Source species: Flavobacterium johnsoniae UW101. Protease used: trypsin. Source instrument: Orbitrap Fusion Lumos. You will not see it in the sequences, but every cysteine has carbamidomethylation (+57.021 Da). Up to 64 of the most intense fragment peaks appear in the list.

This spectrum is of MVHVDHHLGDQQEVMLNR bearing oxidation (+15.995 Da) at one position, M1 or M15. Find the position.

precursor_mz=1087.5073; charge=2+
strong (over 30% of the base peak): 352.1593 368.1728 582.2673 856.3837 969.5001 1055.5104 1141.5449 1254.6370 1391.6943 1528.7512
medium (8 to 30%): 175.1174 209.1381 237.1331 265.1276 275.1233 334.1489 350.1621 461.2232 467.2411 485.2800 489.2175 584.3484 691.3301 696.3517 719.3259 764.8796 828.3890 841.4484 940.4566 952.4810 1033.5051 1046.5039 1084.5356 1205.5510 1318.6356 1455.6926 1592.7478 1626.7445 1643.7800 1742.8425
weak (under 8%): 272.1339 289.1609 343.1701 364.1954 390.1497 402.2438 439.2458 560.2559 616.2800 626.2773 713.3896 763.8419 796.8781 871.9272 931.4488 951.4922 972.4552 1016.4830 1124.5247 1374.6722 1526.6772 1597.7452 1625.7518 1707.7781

The modification lies on M15, hence MVHVDHHLGDQQEVM[+15.9949]LNR. What is seen for b3 at 368.1728, b5 at 582.2673 and b7 at 856.3837 fits M15 and does not fit M1.

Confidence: 0.99
Fragment matches:
175.1174: y1
272.1339: y2-NH3
289.1609: y2
350.1621: b3-H2O
352.1593: HVD internal
368.1728: b3
390.1497: DHH internal
402.2438: y3
439.2458: a4
467.2411: b4
485.2800: y4-CH4SO
489.2175: HVDH internal
582.2673: b5
584.3484: y5-CH4SO
691.3301: a6
713.3896: y6-CH4SO
719.3259: b6
763.8419: b13++
764.8796: y13-CH4SO++
796.8781: y13++
828.3890: a7
841.4484: y7-CH4SO
856.3837: b7
940.4566: y16-CH4SO++
969.5001: y8-CH4SO
972.4552: y16++
1016.4830: y8-NH3
1033.5051: y8
1055.5104: parent-CH4SO++
1084.5356: y9-CH4SO
1205.5510: y10
1254.6370: y11-CH4SO
1318.6356: y11
1391.6943: y12-CH4SO
1455.6926: y12
1526.6772: b13
1528.7512: y13-CH4SO
1592.7478: y13
1597.7452: a14
1625.7518: b14
1626.7445: b14 isotope
1643.7800: y14-CH4SO
1707.7781: y14
1742.8425: y15-CH4SO